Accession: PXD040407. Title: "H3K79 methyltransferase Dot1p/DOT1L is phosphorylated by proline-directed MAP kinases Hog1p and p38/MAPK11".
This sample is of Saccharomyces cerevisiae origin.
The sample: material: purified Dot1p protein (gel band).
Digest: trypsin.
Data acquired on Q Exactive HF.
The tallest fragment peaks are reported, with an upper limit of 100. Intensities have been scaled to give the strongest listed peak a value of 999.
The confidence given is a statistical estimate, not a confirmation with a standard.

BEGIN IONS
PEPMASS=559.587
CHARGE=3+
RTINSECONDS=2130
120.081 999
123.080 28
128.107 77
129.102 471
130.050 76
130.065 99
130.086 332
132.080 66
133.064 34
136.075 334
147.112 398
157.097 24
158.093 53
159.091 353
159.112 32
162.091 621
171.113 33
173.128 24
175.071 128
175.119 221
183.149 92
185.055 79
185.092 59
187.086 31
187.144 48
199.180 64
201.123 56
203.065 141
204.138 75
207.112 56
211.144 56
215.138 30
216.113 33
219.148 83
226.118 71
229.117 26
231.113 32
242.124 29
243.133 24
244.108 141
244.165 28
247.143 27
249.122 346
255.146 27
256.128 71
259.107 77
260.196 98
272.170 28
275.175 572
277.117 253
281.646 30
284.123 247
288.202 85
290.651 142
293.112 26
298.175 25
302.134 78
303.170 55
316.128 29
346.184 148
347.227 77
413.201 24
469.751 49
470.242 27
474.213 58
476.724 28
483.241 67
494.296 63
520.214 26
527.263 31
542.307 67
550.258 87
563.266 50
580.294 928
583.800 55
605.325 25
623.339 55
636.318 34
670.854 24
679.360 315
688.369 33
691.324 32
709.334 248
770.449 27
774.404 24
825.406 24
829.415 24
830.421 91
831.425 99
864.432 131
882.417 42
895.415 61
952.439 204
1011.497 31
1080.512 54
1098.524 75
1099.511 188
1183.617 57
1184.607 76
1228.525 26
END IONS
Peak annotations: immonium F 120.08 | y1-NH3 158.09 | immonium W 159.09 | a2 175.07 | y1 175.12 | b2-H2O 185.06 | b2 203.07 | y4²⁺ 242.12 | b3-H2O 284.12 | y5²⁺ 290.65 | b3 302.13 | y3 346.18 | y8²⁺ 476.72 | y4 483.24 | int EFGW 520.21 | y9²⁺ 550.26 | y5-NH3 563.27 | y5 580.29 | y6-H2O 691.32 | y6 709.33 | y7 895.42 | y8 952.44 | y9 1099.51
First choice: DSVFEFGWEPHGNR (confident)
PTMs: none; Elemental formula: C76H101N21O23; Share of listed intensity explained: 39%; Backbone bonds with an ion: 10 of 13; Organism: Saccharomyces cerevisiae; Observed mass: 1675.739 Da; Stretches of unproven order: D1-S2, F4-E5, G12-N13